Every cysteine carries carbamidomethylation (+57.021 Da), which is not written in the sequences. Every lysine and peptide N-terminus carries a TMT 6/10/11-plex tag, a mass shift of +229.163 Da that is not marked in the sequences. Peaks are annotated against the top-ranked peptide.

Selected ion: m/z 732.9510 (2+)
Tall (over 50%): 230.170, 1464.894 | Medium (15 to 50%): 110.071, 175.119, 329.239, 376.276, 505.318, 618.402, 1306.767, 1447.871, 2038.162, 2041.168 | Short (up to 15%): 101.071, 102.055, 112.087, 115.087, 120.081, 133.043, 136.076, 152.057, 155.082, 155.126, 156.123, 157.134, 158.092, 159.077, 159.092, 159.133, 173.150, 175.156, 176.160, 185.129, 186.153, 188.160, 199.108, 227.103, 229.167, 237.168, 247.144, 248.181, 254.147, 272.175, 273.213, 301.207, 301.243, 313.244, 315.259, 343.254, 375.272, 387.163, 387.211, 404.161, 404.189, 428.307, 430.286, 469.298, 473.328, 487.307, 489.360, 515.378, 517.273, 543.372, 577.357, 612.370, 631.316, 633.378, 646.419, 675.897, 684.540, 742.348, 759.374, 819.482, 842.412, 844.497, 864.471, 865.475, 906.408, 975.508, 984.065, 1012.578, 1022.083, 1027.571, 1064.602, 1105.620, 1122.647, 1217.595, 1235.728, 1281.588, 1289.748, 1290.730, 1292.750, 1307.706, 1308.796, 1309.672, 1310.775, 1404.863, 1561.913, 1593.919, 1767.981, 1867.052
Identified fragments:
m/z 175.119: y1
m/z 646.419: y3
m/z 1122.647: y7
m/z 343.254: b1
m/z 430.286: b2
m/z 543.372: b3
m/z 819.482: b5
m/z 158.092: y1-NH3
m/z 1105.620: y7-NH3
m/z 315.259: a1
m/z 515.378: a3
m/z 1464.894: parent
m/z 102.055: E immonium
m/z 112.087: R-NH3 immonium
m/z 120.081: F immonium
m/z 230.170: intact tag
Matches:
  ISLFENKR | 0.90
Molecular formula: C61[13C]8H115N15[15N]2O17
Intensity explained: 37%
Cleavages seen: 5 of 7
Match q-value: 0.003

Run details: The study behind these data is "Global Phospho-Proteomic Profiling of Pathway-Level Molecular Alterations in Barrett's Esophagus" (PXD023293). Taxonomy: Homo sapiens. Digestion: trypsin. Source instrument: Q Exactive HF-X. Note that fragments of known charge are reported as if singly charged.